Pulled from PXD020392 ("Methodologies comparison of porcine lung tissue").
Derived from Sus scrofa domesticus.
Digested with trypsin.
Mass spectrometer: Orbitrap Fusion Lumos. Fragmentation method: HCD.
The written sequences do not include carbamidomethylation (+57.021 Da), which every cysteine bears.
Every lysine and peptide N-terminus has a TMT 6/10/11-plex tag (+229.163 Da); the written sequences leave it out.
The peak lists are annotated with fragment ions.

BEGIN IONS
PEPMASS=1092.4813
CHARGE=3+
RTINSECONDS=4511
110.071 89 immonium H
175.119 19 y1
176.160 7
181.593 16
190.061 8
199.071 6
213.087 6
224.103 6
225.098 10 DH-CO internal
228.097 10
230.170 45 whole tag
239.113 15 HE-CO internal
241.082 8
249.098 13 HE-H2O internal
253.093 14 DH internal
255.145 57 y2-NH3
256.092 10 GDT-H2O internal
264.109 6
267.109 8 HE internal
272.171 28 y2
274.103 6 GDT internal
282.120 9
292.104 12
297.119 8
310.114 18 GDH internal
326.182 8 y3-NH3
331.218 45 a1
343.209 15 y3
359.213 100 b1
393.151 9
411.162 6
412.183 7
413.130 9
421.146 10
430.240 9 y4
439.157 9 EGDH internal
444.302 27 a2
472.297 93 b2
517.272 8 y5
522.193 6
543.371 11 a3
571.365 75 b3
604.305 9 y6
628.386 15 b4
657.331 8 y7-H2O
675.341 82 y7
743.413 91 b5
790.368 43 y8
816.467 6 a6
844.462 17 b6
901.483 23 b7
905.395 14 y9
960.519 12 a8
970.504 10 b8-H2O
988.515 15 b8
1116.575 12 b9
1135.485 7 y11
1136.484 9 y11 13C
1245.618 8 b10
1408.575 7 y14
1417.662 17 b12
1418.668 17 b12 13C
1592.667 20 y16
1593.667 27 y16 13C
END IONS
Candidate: ELVGDTGSQEGDHEPSGSETEDDASSSAPR, probability 0.99
PTMs: only the fixed ones
Monoisotopic mass: 3274.4185 Da
Matched intensity: 89%
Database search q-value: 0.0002
Stretches of unproven order: G11-D12, H13-E14, P15-S16, G17-E19, T20-E21